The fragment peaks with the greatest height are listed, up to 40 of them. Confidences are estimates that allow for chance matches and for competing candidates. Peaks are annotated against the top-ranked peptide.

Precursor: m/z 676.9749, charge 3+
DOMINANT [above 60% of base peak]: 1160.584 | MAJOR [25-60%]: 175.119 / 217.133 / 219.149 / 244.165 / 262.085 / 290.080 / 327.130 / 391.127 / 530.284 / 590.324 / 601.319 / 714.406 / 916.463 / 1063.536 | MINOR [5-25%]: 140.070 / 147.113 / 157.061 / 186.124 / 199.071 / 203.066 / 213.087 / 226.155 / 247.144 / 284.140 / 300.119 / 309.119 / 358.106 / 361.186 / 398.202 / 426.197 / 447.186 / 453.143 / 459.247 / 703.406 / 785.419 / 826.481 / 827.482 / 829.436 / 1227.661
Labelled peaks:
175.119 y(1) +R
459.247 y(3) +FH
530.284 y(4) +A
601.319 y(5) +A
714.406 y(6) +L
829.436 y(7) +D
916.463 y(8) +S
1063.536 y(9) +F
1160.584 y(10) +P
203.066 b(2) +SD
391.127 internal TC[+57.0215]E
447.186 internal PFSD
453.143 internal C[+57.0215]EY
Putative peptide: SDITC[+57.0215]EYPFSDLAAFHR 99%
Precursor mass error: -0.9 ppm
Bond coverage: 10 of 16
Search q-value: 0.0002
Organism: Madurella mycetomatis
Measured neutral mass: 2027.903 Da
Specificity: one end was not made by the enzyme

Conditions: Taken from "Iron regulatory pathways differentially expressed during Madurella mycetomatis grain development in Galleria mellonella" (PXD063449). The biological source of the sample is Madurella mycetomatis. Sample details: strain: MM55; material: mycelia; treatment: iron limitation; time: 7 days; medium: iron-deplete yeast nitrogen base with glucose and glutamine, pH 6.5; extract: SDS lysate, FASP tryptic digest. Cleaved with trypsin. Peptides were fragmented with HCD and the spectra were recorded on Q Exactive.